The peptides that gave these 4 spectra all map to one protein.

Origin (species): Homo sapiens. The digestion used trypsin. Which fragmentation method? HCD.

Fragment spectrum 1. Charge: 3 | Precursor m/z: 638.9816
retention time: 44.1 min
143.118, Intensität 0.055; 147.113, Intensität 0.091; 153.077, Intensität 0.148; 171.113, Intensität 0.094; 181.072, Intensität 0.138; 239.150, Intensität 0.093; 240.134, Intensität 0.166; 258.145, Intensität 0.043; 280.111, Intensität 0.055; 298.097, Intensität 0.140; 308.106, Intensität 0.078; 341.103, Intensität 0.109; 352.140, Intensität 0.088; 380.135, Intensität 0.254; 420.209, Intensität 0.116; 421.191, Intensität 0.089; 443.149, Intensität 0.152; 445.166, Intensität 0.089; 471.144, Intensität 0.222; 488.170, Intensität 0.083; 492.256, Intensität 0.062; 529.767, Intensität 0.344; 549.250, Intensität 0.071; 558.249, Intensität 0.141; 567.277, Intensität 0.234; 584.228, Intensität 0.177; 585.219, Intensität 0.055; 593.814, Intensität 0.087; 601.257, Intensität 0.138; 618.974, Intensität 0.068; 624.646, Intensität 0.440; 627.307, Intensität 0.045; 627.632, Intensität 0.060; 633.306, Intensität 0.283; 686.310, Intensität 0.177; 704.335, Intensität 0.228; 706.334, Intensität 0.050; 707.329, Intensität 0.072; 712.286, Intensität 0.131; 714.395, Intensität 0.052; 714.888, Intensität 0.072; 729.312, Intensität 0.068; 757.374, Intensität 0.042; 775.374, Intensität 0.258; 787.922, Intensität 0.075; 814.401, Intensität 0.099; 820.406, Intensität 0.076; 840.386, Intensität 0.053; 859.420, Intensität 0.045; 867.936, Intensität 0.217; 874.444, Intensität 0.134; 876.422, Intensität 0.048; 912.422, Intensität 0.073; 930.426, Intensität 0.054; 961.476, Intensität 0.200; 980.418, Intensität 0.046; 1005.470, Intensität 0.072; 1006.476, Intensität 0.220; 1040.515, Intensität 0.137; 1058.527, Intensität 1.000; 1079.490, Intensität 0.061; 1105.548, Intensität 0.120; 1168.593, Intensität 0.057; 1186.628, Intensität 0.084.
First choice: (carb)-HC(cam)FLQKPSVAHFGSEK - secure
Interpreted peaks: y1 147.11 | y4 420.21 | y5 567.28 | y6 704.34 | y7 775.37 | y8 874.44 | y9 961.48 | y10 1058.53 | y10^2+ 529.77 | y11 1186.63 | y11^2+ 593.81 | y14^2+ 787.92 | y15^2+ 867.94 | b1 181.07 | b2 341.10 | b3 488.17 | b4 601.26 | b5 729.31 | y2-18 258.15 | y10-18 1040.52 | y15-17^2+ 859.42 | b5-17 712.29 | b6-17 840.39 | a1 153.08 | p-17^3+ 633.31 | VA-28 internal 143.12 | VA internal 171.11 | C(cam)F-28 internal 280.11 | C(cam)F internal 308.11 | C(cam)FL internal 421.19 | PSVAH internal 492.26 | C(cam)FLQ internal 549.25

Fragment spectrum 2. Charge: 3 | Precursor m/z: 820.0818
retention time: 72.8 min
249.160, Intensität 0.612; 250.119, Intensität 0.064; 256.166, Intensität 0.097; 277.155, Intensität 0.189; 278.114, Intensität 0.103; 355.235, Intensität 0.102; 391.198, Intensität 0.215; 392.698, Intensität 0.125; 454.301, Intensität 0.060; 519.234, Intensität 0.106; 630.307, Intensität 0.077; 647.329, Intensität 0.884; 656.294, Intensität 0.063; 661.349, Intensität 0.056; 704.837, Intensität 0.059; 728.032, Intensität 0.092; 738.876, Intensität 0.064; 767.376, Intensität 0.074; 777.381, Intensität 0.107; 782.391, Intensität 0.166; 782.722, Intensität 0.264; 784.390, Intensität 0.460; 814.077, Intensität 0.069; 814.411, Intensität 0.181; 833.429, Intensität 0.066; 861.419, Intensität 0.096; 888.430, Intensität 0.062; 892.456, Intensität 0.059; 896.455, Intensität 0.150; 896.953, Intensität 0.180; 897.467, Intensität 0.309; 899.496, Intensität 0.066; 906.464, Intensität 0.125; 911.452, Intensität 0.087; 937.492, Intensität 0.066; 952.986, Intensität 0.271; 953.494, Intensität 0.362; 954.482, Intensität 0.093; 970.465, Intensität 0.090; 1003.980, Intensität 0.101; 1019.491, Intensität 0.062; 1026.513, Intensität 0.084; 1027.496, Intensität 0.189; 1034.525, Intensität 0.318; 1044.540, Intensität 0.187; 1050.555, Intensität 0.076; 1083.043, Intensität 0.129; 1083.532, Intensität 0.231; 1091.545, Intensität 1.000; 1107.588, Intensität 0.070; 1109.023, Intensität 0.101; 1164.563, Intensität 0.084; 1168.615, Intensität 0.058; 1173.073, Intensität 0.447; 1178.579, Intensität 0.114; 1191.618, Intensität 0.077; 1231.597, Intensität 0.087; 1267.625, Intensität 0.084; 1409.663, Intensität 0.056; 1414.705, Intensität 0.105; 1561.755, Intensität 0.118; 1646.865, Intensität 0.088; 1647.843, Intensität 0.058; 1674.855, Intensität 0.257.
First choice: IYNYLNRIGC(cam)FFLHPRC(cam)SK - secure
Interpreted peaks: y5 647.33 | y6 784.39 | y6^2+ 392.70 | y7 897.47 | y8 1044.54 | y9 1191.62 | y11^2+ 704.84 | y14^2+ 896.46 | y15^2+ 952.99 | y16^2+ 1034.53 | y17^2+ 1091.55 | y17^3+ 728.03 | y18^2+ 1173.07 | y18^3+ 782.39 | b2 277.16 | b3 391.20 | b7 937.49 | b8 1050.56 | b9 1107.59 | b10 1267.63 | b11 1414.71 | b12 1561.76 | b13 1674.86 | b14^2+ 906.46 | y5-17 630.31 | y6-17 767.38 | y8-18 1026.51 | y8-17 1027.50 | y17-17^2+ 1083.04 | y18-17^2+ 1164.56 | a2 249.16 | p-18^3+ 814.08 | p-17^3+ 814.41 | YN-28 internal 250.12 | YN internal 278.11 | y18^3+ iso1 782.72 | y14^2+ iso1 896.95 | y15^2+ iso1 953.49

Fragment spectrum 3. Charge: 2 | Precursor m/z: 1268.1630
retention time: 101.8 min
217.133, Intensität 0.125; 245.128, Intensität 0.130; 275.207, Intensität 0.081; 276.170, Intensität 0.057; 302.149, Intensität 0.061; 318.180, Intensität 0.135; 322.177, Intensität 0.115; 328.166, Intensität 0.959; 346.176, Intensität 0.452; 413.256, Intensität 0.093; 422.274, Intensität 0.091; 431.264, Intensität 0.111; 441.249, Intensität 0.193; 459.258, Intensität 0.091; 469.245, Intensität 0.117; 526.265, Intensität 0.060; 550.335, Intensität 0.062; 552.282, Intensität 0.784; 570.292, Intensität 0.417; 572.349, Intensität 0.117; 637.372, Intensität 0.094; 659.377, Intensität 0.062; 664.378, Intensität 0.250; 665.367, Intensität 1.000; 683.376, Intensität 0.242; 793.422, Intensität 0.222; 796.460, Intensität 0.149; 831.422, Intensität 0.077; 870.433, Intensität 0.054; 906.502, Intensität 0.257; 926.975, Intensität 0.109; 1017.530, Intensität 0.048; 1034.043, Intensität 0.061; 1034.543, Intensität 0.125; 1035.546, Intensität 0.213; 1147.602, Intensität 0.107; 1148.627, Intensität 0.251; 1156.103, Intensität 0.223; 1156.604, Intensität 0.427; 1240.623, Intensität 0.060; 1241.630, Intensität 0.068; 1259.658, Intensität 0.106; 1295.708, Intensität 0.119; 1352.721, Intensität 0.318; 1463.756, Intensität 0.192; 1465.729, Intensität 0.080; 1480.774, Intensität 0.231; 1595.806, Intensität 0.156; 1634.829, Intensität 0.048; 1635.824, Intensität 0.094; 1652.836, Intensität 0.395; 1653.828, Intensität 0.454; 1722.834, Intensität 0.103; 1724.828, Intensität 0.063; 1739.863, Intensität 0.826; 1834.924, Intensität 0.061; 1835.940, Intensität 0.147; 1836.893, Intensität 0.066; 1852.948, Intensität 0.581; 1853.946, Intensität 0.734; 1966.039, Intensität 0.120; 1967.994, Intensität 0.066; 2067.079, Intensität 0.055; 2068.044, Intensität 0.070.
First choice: (pyro)-QIPFTILSGDQGFLELENQFKK - secure
Interpreted peaks: y2 275.21 | y3 422.27 | y4 550.34 | y5 664.38 | y6 793.42 | y7 906.50 | y8 1035.55 | y9 1148.63 | y10 1295.71 | y11 1352.72 | y12 1480.77 | y13 1595.81 | y14 1652.84 | y15 1739.86 | y15^2+ 870.43 | y16 1852.95 | y16^2+ 926.98 | y17 1966.04 | y18 2067.08 | y18^2+ 1034.04 | y20^2+ 1156.10 | b3 322.18 | b4 469.25 | b5 570.29 | b6 683.38 | b7 796.46 | b12 1240.62 | y8-18 1017.53 | y12-17 1463.76 | y14-18 1634.83 | y15-17 1722.83 | y16-18 1834.92 | b5-18 552.28 | b6-18 665.37 | b17-18 1853.95 | a4 441.25 | p-17^2+ 1259.66 | PF-28 internal 217.13 | PF internal 245.13 | FK internal 276.17 | GFL internal 318.18 | PFT-18 internal 328.17 | PFT internal 346.18 | IPFT internal 459.26 | PFTIL internal 572.35 | PFTILS internal 659.38 | y18^2+ iso1 1034.54 | y20^2+ iso1 1156.60 | b12 iso1 1241.63 | y14 iso1 1653.83

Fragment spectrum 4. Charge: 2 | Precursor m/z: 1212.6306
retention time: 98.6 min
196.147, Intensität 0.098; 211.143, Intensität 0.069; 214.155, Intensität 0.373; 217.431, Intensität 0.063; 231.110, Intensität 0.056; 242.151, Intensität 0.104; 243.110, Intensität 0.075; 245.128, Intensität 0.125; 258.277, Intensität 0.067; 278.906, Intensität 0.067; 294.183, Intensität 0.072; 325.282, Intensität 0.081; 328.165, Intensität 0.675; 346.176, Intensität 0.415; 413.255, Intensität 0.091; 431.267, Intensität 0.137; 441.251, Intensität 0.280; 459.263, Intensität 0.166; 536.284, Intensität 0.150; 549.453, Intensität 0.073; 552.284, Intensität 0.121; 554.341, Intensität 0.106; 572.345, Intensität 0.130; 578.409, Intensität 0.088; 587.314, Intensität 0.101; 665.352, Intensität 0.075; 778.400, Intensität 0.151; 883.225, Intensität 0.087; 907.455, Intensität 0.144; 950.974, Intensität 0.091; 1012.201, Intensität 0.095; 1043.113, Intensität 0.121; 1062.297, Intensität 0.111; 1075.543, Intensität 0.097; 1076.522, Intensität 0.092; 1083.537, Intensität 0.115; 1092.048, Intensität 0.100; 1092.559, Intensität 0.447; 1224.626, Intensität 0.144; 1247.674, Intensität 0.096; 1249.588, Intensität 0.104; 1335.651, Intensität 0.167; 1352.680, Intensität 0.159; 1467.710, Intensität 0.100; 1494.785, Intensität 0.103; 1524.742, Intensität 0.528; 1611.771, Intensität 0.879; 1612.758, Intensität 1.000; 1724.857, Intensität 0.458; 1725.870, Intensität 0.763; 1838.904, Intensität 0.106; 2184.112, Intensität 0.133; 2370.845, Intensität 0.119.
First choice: QIPFTILSGDQGFLELENQFK - secure
Interpreted peaks: y2 294.18 | y4 536.28 | y6 778.40 | y7 907.46 | y10 1224.63 | y11 1352.68 | y12 1467.71 | y13 1524.74 | y14 1611.77 | y15 1724.86 | y19^2+ 1092.05 | b2 242.15 | b5 587.31 | y11-17 1335.65 | y19-17^2+ 1083.54 | a2 214.16 | PFT-18 internal 328.17 | PFT internal 346.18 | IPFT internal 459.26 | PFTIL internal 572.35 | y15 iso1 1725.87

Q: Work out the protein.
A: E3 SUMO-protein ligase ZNF451 (ZNF451, Q9Y4E5).

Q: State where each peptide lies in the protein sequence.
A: HCFLQKPSVAHFGSEK (812-827), IYNYLNRIGCFFLHPRCSK (931-949), QIPFTILSGDQGFLELENQFK (972-992), QIPFTILSGDQGFLELENQFKK (972-993).

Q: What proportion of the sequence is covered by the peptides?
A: A total of 57 of 1061 residues (5%).